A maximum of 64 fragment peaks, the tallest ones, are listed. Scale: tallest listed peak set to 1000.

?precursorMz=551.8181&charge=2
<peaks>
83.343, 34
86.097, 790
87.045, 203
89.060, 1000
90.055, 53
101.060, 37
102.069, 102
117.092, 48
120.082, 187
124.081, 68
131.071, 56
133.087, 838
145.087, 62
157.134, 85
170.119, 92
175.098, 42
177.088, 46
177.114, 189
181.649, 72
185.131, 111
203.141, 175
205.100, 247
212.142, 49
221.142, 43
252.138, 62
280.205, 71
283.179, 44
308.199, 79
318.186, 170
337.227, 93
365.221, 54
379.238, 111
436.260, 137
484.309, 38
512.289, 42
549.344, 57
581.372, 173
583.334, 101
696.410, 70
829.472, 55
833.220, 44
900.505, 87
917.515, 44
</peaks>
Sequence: GFIFGPPIALA
How sure: 50%
Alternative assignments: GFLFGPPIALA [50%]
The sequence fits with Ile and with Leu.
Explained peaks for the first candidate: 86.10 imm(L/I) | 90.06 y1 | 120.08 imm(F) | 185.13 y2-H2O | 203.14 y2 | 205.10 b2 | 252.14 int. GPP | 308.20 int. PPI | 318.19 b3 | 365.22 int. GPPI | 379.24 int. PPIA | 581.37 y6 | 829.47 b8 | 900.51 b9

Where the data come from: The sample under study is from Arabidopsis thaliana. Digestion protease: trypsin. The mass spectrometer used was Orbitrap Eclipse, with HCD as the fragmentation method.